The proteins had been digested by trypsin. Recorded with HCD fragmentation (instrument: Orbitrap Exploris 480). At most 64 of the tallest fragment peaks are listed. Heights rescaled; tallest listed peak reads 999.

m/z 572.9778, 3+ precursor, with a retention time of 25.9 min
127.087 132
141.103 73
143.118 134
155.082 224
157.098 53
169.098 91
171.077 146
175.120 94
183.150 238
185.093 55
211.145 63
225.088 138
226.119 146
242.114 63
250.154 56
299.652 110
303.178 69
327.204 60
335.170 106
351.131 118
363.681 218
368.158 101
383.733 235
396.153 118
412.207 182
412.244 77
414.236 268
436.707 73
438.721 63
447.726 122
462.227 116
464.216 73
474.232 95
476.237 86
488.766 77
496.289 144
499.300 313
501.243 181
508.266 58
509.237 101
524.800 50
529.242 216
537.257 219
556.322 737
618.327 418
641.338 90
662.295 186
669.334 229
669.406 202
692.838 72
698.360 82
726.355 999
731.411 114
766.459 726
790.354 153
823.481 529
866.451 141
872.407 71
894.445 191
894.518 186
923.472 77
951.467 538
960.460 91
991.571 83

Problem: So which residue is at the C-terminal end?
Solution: R, arginine.

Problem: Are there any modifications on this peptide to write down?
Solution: No reportable modification.

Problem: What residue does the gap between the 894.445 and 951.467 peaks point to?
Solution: The observed gap, 57.022, agrees with the residue mass of glycine (G), 57.021.

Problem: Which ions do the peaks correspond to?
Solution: y1 = 175.12, y3 = 303.18, y5 = 499.30, y5++ = 250.15, y6 = 556.32, y7 = 669.41, y8 = 766.46, y8++ = 383.73, y9 = 823.48, y9++ = 412.24, y10 = 894.52, y11 = 991.57, y11++ = 496.29, y12++ = 524.80, b5 = 501.24, b6++ = 299.65, b7 = 669.33, b7++ = 335.17, b8 = 726.36, b8++ = 363.68, b9++ = 412.21, b10 = 894.45, b10++ = 447.73, b11 = 951.47, b11++ = 476.24, b10-H2O++ = 438.72, a7 = 641.34, a8 = 698.36, a10 = 866.45, a11 = 923.47, int(GP-CO) = 127.09, int(PA-CO) = 141.10, int(GP) = 155.08, int(VG) = 157.10, int(PA) = 169.10, int(PI-CO) = 183.15, int(PI) = 211.15, int(GPA) = 226.12

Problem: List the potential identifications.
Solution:
* RGETGPAGPAGPIGPVGAR: 0.99

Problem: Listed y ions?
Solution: y1, y3, y5, y6, y7, y8, y9, y10, y11 and y12.

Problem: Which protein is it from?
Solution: Collagen type I alpha 1 chain (COL1A1, A0A8C8Y4U8, Panthera leo), residues 1063 to 1081; it is shared, with other genes numbering 2.